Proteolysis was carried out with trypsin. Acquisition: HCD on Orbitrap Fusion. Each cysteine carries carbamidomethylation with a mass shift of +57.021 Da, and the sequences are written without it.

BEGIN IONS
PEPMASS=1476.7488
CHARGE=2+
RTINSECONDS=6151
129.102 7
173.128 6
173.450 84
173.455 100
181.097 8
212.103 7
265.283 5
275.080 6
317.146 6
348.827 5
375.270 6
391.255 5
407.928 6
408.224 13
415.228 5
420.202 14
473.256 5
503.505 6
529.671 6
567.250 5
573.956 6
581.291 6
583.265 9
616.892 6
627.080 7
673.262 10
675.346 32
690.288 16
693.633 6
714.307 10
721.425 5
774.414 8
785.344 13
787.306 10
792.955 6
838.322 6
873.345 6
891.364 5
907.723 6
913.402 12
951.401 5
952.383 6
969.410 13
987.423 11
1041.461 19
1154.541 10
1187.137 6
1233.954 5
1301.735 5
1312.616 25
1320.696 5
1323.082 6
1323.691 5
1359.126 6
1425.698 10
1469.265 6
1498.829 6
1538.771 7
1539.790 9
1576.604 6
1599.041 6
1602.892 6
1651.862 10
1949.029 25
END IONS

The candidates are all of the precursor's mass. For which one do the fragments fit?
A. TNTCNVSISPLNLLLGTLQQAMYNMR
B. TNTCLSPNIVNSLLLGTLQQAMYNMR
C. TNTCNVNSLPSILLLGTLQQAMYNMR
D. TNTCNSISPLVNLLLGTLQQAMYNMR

The answer is TNTCNVNSLPSILLLGTLQQAMYNMR, option C.

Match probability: 99%
What each peak is: y11+ 1312.616; y17+ 1949.029; y8+ 1041.461; b6+ 690.288; y3+ 420.202; y6+ 785.344; y7+ 913.402; b9-NH3+ 987.423; y12+ 1425.698; b6-NH3+ 673.262; y5+ 714.307; b7-NH3+ 787.306; y9+ 1154.541; y14+ 1651.862; y4+ 583.265; y13+ 1538.771; b8-H2O+ 873.345; b3+ 317.146; b8+ 891.364